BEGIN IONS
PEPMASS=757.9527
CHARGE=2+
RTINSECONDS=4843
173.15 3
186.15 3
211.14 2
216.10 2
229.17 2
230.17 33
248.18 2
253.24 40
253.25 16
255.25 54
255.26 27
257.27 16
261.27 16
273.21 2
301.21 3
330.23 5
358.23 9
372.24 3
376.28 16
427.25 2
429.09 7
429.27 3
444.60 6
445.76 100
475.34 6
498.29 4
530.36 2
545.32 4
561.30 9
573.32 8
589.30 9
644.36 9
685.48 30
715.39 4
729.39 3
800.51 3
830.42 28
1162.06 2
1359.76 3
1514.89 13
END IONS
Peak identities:
m/z 230.17: intact tag
m/z 330.23: a_1
m/z 358.23: b_1
m/z 376.28: y_1
m/z 427.25: b_2-H2O
m/z 475.34: y_2
m/z 545.32: a_3
m/z 573.32: b_3
m/z 644.36: b_4
m/z 685.48: y_4
m/z 715.39: b_5
m/z 800.51: y_5
m/z 830.42: b_6
m/z 1514.89: p
Best hit: (+229.16)-QSQAADPLVK(+229.16)
Conf.: firm, 99%
PTMs: a TMT 6/10/11-plex tag on the N-terminus and a TMT 6/10/11-plex tag on K10
Elemental formula: C61[13C]8H117N15[15N]2O20
Calculated monoisotopic mass: 1513.8870 Da
Matched intensity: 33%
Cleavages seen: 7 of 9
Source protein: Heat shock protein 4b (A0A3Q2DAN5)
Protein positions: 759-768
Neutral mass: 1513.891 Da
Residues the ladder does not order: S2-Q3, P7-L8

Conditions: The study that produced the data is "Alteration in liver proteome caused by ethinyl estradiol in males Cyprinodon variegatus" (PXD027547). The sample originates from Cyprinodon variegatus. Sample details: run type: fraction series; material: liver; sex: male; TMT mix: 5 ethinyl estradiol 100 ng/L pools and 5 solvent control (DMSO) pools; time: 7 days exposure. Protease: trypsin. Note that the instrument was LTQ Orbitrap Elite.